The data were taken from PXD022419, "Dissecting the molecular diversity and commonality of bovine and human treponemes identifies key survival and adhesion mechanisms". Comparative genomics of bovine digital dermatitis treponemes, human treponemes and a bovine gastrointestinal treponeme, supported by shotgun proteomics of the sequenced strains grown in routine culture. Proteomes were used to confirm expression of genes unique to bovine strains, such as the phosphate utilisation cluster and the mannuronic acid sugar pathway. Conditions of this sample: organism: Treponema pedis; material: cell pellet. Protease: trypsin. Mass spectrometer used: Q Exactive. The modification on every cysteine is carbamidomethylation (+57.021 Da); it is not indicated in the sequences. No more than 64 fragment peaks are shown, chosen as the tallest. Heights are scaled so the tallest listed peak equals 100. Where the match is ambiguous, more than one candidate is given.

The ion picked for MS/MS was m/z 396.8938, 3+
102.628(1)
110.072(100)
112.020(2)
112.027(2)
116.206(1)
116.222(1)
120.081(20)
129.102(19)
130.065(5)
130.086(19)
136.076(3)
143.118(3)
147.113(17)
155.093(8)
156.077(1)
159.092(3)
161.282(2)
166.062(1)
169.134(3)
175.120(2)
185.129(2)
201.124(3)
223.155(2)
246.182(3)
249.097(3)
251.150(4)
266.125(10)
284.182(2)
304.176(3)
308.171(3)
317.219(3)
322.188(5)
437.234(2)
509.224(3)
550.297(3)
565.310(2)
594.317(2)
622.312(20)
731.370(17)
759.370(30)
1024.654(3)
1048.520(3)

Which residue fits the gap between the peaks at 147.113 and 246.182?
The observed gap, 99.069, agrees with the residue mass of valine (V), 99.068.

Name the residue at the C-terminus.
It is lysine (K).

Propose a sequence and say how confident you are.
  HQWGLHLAVK (99%)

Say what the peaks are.
110.072 is H immonium, 129.102 is y1-18, 130.086 is y1-17, 147.113 is y1, 159.092 is W immonium, 185.129 is LA internal, 223.155 is LH-28 internal, 246.182 is y2, 249.097 is b2-17, 251.150 is LH internal, 266.125 is b2, 284.182 is y5(2+), 308.171 is GLH internal, 317.219 is y3, 322.188 is HLA internal, 509.224 is b4, 594.317 is a5, 622.312 is b5, 731.370 is a6, 759.370 is b6

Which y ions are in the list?
y1, y2, y3 and y5.

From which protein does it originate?
Nucleoside transporter/FeoB GTPase Gate domain-containing protein (TPE_2781, S6A2C5, Treponema pedis), residues 293 to 302.

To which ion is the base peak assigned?
m/z 110.072 is identified as H immonium, representing the immonium ion of histidine.

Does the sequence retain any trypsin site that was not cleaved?
Zero missed sites.